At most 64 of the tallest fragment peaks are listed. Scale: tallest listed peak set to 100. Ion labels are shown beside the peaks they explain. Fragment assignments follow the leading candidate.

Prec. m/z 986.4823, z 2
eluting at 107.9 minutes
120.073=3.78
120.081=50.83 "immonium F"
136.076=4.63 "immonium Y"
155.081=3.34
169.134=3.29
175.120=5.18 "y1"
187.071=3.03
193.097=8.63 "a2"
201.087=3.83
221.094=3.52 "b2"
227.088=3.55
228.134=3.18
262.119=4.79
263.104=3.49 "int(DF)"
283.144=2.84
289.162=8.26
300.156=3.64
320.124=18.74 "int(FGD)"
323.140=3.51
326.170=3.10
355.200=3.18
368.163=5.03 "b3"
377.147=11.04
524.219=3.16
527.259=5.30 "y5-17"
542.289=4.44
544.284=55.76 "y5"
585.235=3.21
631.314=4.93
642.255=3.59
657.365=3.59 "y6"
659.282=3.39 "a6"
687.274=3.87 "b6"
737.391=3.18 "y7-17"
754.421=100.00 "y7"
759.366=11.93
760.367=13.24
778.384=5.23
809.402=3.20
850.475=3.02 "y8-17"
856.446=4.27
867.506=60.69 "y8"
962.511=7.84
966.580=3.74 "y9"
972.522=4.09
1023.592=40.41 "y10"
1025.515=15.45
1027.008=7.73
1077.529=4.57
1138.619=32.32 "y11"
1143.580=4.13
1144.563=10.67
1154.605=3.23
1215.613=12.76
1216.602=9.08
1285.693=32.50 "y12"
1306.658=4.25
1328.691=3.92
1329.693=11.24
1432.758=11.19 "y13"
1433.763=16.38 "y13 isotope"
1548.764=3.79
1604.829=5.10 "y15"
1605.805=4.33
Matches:
  GYFGDFFDGVLPLPANSR (prob. 0.98)
Theoretical neutral mass: 1970.9527 Da
Observed mass: 1970.950 Da

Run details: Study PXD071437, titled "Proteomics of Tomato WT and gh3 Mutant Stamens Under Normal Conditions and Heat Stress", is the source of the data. Species sampled: Solanum lycopersicum. Conditions of this sample: strain: Micro-Tom; material: stamens from 10 mm floral buds. Proteins were subjected to digestion with trypsin. MS used: Q Exactive.